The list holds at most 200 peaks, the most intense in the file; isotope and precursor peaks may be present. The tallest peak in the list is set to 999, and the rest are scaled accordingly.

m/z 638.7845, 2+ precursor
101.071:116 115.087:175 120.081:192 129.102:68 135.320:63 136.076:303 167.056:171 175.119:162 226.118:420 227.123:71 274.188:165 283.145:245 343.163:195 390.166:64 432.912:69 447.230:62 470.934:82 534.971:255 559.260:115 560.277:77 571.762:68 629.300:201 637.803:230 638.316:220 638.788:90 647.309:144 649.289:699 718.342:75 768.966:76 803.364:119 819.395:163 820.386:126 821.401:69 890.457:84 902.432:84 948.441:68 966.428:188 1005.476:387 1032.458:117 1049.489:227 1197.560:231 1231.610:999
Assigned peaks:
120.081 immonium F
129.102 y1-H2O+
136.076 immonium Y
283.145 a2+
629.300 y6-H2O+
638.788 parent++
647.309 y6+
718.342 y7+
819.395 y8+
902.432 y9-CH4SO+
966.428 y9+
Ranking:
1. YFM(ox)TAANNSNK (90%)
Mods: oxidation on M3
Error: -0.7 ppm
Intensity explained: 23%
Bonds covered: 4 of 10
From protein: Nitrite reductase (nirS, P24474)
Protein positions: 362-372
Organism: Pseudomonas aeruginosa

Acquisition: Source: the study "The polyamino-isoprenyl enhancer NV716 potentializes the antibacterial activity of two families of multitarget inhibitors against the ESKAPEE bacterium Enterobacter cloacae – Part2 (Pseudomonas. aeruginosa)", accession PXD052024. The sample was prepared from Pseudomonas aeruginosa BWHPSA046. Experimental condition: strain: PAO1; material: total cell lysate; extract: streptavidin enrichment of desthiobiotin-clicked proteins. Protein digestion was performed with trypsin. Source instrument: Q Exactive Plus. Fragment peaks have been charge-reduced to 1+ wherever their charge could be determined.